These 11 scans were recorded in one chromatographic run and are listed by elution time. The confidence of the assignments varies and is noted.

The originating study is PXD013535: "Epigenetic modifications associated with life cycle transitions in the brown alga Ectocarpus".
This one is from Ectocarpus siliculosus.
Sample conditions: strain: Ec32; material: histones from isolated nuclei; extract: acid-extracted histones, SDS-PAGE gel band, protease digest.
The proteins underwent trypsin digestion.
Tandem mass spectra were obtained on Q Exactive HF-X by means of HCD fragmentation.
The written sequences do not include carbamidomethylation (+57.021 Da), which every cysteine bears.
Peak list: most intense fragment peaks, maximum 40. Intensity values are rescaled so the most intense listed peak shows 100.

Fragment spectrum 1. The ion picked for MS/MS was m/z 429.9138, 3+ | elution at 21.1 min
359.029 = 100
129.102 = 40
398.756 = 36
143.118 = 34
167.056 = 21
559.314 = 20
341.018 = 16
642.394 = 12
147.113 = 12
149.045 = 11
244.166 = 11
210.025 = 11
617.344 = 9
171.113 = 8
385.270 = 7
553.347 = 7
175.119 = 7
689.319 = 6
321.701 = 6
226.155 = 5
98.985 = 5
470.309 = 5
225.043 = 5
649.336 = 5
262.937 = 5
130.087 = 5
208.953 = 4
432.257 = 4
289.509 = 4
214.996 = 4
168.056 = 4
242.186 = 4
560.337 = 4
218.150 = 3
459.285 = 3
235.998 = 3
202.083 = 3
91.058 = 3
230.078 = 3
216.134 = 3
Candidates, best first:
  GLSNEEKAAIKK 60%
Fragment matches: 129.102 y1-H2O, 130.087 y1-NH3, 143.118 a2, 147.113 y1, 171.113 b2, 559.314 y10++

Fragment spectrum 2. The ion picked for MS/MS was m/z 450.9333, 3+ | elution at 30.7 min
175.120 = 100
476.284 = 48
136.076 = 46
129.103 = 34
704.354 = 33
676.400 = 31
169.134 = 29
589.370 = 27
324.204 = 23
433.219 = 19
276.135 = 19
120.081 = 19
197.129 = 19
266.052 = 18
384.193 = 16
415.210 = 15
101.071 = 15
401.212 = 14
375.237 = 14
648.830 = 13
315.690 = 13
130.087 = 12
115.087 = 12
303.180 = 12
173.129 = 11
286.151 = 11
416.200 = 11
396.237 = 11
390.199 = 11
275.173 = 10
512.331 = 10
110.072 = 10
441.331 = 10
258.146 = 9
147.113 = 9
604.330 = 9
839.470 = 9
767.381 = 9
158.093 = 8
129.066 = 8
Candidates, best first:
  RKVQYSLTSIR 99%
Cleavages seen: 6 of 10; Protein match: 40S ribosomal protein S18 (Esi_0174_0006, D8LGL2); Position in protein: 64-74; Organism: Ectocarpus siliculosus; Stretches of unproven order: R1-Q4, S9-I10
Fragment matches: 101.071 Q immonium, 136.076 Y immonium, 158.093 y1-NH3, 175.120 y1, 375.237 y3, 476.284 y4, 512.331 b4, 589.370 y5, 676.400 y6, 839.470 y7

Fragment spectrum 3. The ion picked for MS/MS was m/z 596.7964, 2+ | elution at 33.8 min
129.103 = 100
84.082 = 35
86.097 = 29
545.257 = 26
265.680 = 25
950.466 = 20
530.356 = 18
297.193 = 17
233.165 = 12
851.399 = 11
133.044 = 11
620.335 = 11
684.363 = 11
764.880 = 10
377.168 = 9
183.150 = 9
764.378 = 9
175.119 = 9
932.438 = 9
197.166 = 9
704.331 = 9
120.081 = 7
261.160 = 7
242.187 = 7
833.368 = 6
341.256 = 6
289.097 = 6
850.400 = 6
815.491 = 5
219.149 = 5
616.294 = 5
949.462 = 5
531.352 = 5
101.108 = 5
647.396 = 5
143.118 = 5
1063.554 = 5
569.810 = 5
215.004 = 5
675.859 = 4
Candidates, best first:
  IFVEQDGQEK 90%
Cleavages seen: 3 of 9; Protein match: Mercuric reductase A (Esi_0098_0083, D7G9I3); Position in protein: 169-178; Organism: Ectocarpus siliculosus; Stretches of unproven order: I1-F2, Q5-K10
Fragment matches: 84.082 K-NH3 immonium, 86.097 L/I immonium, 101.108 K immonium, 120.081 F immonium, 129.103 y1-H2O, 233.165 a2, 261.160 b2, 704.331 y6, 833.368 y7, 932.438 y8

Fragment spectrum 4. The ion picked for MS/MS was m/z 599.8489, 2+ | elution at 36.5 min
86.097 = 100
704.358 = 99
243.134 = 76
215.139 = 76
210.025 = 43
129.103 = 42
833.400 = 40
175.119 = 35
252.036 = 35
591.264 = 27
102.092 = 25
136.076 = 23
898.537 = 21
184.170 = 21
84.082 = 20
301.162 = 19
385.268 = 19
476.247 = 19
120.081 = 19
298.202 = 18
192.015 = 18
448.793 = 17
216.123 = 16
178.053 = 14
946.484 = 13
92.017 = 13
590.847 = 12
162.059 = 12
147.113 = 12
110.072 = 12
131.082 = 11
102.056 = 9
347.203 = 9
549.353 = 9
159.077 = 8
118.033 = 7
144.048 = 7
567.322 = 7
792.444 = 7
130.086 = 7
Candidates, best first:
  GSRPLEVATLR 60%
Fragment matches: 86.097 L/I immonium, 102.056 E immonium, 175.119 y1, 301.162 b3, 590.847 precursor-H2O++, 792.444 b8-H2O, 898.537 y8

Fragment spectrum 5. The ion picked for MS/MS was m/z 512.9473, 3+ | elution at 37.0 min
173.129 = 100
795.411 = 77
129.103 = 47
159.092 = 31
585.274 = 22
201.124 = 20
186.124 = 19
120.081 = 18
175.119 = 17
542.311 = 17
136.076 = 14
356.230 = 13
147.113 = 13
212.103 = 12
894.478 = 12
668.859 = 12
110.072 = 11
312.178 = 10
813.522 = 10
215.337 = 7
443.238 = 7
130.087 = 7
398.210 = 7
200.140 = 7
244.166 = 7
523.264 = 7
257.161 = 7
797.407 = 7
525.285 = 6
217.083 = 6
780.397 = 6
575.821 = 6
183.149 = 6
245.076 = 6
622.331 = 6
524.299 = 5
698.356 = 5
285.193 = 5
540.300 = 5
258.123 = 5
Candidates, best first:
  TVWAGKVPIGSEHR 99%
Cleavages seen: 9 of 13; Protein match: 4-hydroxy-3-methylbut-2-en-1-yl diphosphate synthase (ferredoxin), chloroplastic (HDS, D7FRY5); Position in protein: 34-47; Organism: Ectocarpus siliculosus; Stretches of unproven order: T1-V2, G5-K6, G10-E12
Fragment matches: 110.072 H immonium, 159.092 W immonium, 173.129 a2, 175.119 y1, 186.124 int(GK), 201.124 b2, 217.083 int(SE), 257.161 int(AGK), 258.123 int(WA), 285.193 int(GKV), 312.178 y2, 356.230 int(AGKV), 398.210 y7++, 443.238 int(WAGK), 540.300 y10++, 575.821 y11++, 585.274 y5, 668.859 y12++, 698.356 y6, 795.411 y7, 894.478 y8

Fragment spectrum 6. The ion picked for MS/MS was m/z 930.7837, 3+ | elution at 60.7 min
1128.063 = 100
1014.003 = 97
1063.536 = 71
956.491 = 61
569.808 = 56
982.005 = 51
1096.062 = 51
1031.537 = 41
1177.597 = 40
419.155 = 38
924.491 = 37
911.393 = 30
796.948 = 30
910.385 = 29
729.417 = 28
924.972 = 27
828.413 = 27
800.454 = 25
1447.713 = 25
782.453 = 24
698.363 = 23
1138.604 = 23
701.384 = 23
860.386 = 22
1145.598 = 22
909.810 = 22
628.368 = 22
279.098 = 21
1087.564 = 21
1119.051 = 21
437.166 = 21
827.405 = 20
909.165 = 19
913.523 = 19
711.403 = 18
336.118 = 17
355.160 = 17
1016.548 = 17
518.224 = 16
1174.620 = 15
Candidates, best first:
  YDGTVEVDGM(+15.99)DLILDGQRVPTSHTR 90%
Cleavages seen: 10 of 24; Protein match: Glyceraldehyde-3-phosphate dehydrogenase (GAP, D7FSU9); Position in protein: 97-121; Organism: Ectocarpus siliculosus; Stretches of unproven order: Y1-D2, G9-D11, L12-D15, G16-V19, P20-R25
Fragment matches: 279.098 b2, 336.118 b3, 419.155 b4-H2O, 437.166 b4, 518.224 b5-H2O, 569.808 y10++, 698.363 y6, 796.948 y14++, 924.491 y17-CH4SO++, 956.491 y17++, 982.005 y18-CH4SO++, 1014.003 y18++, 1031.537 y19-CH4SO++, 1063.536 y19++, 1096.062 y20-CH4SO++, 1119.051 y20-H2O++, 1128.063 y20++, 1138.604 y10, 1145.598 y21-CH4SO++, 1177.597 y21++

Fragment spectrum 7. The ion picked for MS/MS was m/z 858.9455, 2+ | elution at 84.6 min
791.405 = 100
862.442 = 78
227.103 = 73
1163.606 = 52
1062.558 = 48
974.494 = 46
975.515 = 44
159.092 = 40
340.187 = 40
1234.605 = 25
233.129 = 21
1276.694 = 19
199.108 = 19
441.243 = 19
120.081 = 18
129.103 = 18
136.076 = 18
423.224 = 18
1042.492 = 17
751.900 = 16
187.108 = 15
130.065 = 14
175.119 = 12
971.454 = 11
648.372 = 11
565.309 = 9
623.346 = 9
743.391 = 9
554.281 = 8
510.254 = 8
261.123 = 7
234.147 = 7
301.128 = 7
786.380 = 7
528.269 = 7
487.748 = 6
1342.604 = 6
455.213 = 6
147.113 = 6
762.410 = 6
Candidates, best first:
  DVPELTSLAPEGSVFR 99%
Cleavages seen: 8 of 15; Stretches of unproven order: D1-V2, P3-E4, S7-L8, P10-E11, G12-F15
Fragment matches: 120.081 F immonium, 175.119 y1, 187.108 a2, 199.108 int(PE-CO), 227.103 int(PE), 340.187 int(PEL), 528.269 int(PELTS), 554.281 b5, 565.309 y5, 743.391 y14-NH3++, 751.900 y14++, 791.405 y7, 862.442 y8, 1062.558 y10, 1163.606 y11, 1276.694 y12
Likely also present: APGELGNFGQAWNPYPDNPVAFSK [z=3] - 147.113 y1, 648.372 y6, 762.410 y7, 786.380 b8, 971.454 b10, 974.494 y9, 1042.492 b11, 1234.605 y11

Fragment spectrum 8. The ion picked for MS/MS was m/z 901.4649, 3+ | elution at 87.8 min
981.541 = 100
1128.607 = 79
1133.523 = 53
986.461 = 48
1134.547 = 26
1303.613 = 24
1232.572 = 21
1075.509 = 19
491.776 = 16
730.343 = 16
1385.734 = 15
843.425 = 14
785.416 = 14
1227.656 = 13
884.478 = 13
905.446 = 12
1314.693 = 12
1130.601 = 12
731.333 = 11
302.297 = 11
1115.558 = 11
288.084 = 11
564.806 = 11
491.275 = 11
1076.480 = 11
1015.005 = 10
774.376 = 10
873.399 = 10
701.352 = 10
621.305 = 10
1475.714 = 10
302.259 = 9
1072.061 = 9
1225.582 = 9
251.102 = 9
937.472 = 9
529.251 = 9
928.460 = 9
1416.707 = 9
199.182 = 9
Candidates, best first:
  GIKLDNTEGM(+15.99)IEASVFPVNYFTLK 90%
Cleavages seen: 9 of 23; Protein match: Uncharacterized protein (Esi_0035_0078, D7FYU6); Position in protein: 85-108; Organism: Ectocarpus siliculosus; Stretches of unproven order: G1-G9, I11-E12, N19-K24
Fragment matches: 491.275 y8++, 529.251 b10-H2O++, 564.806 y9++, 621.305 int(PVNYF), 785.416 y6, 884.478 y7, 928.460 b9, 981.541 y8, 1075.509 b10, 1128.607 y9, 1227.656 y10, 1314.693 y11, 1385.734 y12, 1475.714 b14

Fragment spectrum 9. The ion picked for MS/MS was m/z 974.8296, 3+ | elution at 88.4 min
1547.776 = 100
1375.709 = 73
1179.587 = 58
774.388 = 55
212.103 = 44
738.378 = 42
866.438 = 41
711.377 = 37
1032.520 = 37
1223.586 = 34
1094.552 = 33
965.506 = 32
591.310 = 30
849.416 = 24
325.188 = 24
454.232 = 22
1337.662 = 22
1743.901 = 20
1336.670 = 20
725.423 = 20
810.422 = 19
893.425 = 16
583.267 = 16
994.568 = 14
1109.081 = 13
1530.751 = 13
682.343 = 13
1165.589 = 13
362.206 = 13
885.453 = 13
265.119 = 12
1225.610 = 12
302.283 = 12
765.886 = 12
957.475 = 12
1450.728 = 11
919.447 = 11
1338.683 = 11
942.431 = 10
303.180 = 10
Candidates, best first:
  TGKPVEICFFPVPNLEEVQFGTATNK 99%
Cleavages seen: 14 of 25; Protein match: Immunophilin (Esi_0355_0021, D7FZ58); Position in protein: 84-109; Organism: Ectocarpus siliculosus; Stretches of unproven order: T1-I7, P11-V12, G21-A23, T24-K26
Fragment matches: 212.103 int(PN), 325.188 int(PNL), 362.206 y3, 454.232 int(PNLE), 591.310 y6, 682.343 int(PNLEEV), 725.423 b7, 738.378 y7, 765.886 y14-NH3++, 774.388 y14++, 849.416 y8-NH3, 866.438 y8, 885.453 b8, 965.506 y9, 1032.520 b9, 1094.552 y10, 1179.587 b10, 1223.586 y11, 1336.670 y12, 1337.662 y12 13C, 1375.709 b12, 1450.728 y13, 1530.751 y14-NH3, 1547.776 y14, 1743.901 y16

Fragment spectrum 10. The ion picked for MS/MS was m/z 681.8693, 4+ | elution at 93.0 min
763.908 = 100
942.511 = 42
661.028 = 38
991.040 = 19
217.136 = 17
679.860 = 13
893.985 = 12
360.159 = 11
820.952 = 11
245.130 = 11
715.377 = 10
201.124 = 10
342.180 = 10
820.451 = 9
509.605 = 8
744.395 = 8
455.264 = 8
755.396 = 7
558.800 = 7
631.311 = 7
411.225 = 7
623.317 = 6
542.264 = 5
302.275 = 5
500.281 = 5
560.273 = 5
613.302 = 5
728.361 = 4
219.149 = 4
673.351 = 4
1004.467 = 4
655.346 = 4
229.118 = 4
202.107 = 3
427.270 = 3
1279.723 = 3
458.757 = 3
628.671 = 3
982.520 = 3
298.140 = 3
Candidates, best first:
  MIDISLAPPFLPALEAEAITHYRR 99%
Cleavages seen: 14 of 23; Protein match: Mannitol 1-phosphate dehydrogenase (MPDH1, D7FMJ8); Position in protein: 1-24; Organism: Ectocarpus siliculosus; Stretches of unproven order: M1-I2, I4-S5, A16-E17, A18-R24
Fragment matches: 201.124 int(IS), 217.136 a2, 229.118 int(ID), 245.130 b2, 342.180 int(PPF), 360.159 b3, 411.225 int(PALE), 455.264 int(PPFL), 458.757 y7++, 509.605 y13+++, 542.264 b5-H2O, 558.800 y9++, 560.273 b5, 623.317 y10++, 628.671 y16+++, 655.346 b6-H2O, 661.028 y17+++, 673.351 b6, 679.860 y11++, 715.377 y12++, 744.395 b7, 755.396 y13-NH3++, 763.908 y13++, 820.451 y14++, 820.952 y14++ 13C, 893.985 y15++, 942.511 y16++, 982.520 y17-NH3++, 991.040 y17++

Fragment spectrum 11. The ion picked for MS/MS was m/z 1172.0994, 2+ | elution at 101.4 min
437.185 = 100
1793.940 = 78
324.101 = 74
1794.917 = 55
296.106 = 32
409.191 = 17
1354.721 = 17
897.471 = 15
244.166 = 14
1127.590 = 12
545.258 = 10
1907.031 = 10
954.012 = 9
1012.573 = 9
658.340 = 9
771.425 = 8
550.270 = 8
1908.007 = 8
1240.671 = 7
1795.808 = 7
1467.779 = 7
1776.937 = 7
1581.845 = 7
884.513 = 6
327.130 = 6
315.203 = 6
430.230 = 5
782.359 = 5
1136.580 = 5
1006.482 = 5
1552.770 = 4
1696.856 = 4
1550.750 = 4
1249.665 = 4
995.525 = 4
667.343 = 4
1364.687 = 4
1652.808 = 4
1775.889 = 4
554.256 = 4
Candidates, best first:
  CYILPDNLNLDQLLIDDAPK 99%
Cleavages seen: 16 of 19; Protein match: Small nuclear ribonucleoprotein Sm D1 (SmD1, D7FT15); Position in protein: 67-86; Organism: Ectocarpus siliculosus; Stretches of unproven order: C1-Y2, N7-L8, P19-K20
Fragment matches: 244.166 y2, 296.106 a2, 315.203 y3, 324.101 b2, 327.130 int(PDN), 409.191 a3, 430.230 y4, 437.185 b3, 545.258 y5, 550.270 b4, 554.256 int(PDNLN), 658.340 y6, 667.343 int(PDNLNL), 771.425 y7, 884.513 y8, 897.471 y16++, 954.012 y17++, 1012.573 y9, 1127.590 y10, 1240.671 y11, 1354.721 y12, 1581.845 y14, 1696.856 y15, 1793.940 y16, 1907.031 y17